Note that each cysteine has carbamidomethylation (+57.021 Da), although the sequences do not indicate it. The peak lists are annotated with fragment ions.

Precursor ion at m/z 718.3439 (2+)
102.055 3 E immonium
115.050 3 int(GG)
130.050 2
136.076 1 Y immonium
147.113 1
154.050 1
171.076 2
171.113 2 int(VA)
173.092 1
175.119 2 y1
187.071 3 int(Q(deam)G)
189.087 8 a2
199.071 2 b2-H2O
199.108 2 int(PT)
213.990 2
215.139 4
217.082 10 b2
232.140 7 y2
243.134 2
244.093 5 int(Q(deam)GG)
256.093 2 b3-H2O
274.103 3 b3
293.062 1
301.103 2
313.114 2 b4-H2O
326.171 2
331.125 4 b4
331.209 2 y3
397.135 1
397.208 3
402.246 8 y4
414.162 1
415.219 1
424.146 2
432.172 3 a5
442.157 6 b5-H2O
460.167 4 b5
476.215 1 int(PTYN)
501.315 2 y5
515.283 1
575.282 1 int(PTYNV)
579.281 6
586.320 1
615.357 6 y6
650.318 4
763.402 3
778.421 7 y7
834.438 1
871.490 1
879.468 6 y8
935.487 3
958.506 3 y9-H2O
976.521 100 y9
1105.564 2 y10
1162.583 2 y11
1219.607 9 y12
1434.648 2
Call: SQ(deam)GGEPTYNVAVGR
ID confidence: 0.98
Intensity explained: 81% | Cleavages seen: 12 of 13 | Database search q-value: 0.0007 | Protein match: Profilin-2 (PFN2, P35080) | Taxon: Homo sapiens | Neutral mass: 1434.673 Da | Residues the ladder does not order: S1-Q2

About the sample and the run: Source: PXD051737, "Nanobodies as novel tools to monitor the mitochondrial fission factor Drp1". Taxon: Homo sapiens. Sample details: strain: U2OS; material: cell lysate pull-down (bound fraction); extract: nanotrap immunoprecipitation. Enzyme: trypsin. Mass spectrometer: Q Exactive HF. Charge deconvolution was applied to those fragments whose charge was readable.